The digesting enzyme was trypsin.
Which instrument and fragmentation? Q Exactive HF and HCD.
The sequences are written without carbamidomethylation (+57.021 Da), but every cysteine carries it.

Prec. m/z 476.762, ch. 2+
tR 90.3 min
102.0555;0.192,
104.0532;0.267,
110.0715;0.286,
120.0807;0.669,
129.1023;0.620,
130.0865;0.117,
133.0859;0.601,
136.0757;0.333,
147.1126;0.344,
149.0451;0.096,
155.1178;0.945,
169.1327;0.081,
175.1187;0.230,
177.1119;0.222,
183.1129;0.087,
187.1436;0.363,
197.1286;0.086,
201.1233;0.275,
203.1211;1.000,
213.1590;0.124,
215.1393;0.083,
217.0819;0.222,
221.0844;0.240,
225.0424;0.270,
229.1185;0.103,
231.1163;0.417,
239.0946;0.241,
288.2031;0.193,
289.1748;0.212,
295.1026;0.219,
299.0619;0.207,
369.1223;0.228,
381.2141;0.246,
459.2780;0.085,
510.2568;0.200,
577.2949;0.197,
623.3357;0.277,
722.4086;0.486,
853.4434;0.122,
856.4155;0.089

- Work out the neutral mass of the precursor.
  Applying (m/z − 1.00728) × 2 yields 951.509 Da.

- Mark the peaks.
  102.0555 -> imm(E), 104.0532 -> imm(M), 120.0807 -> imm(F), 129.1023 -> y1-H2O, 130.0865 -> y1-NH3, 147.1126 -> y1, 203.1211 -> a2, 231.1163 -> b2, 381.2141 -> y3, 510.2568 -> y4, 623.3357 -> y5, 722.4086 -> y6, 853.4434 -> y7

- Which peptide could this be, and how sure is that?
  VMVLEFSK
Est. probability: 0.99

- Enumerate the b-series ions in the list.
  b2.

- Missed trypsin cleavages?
  None.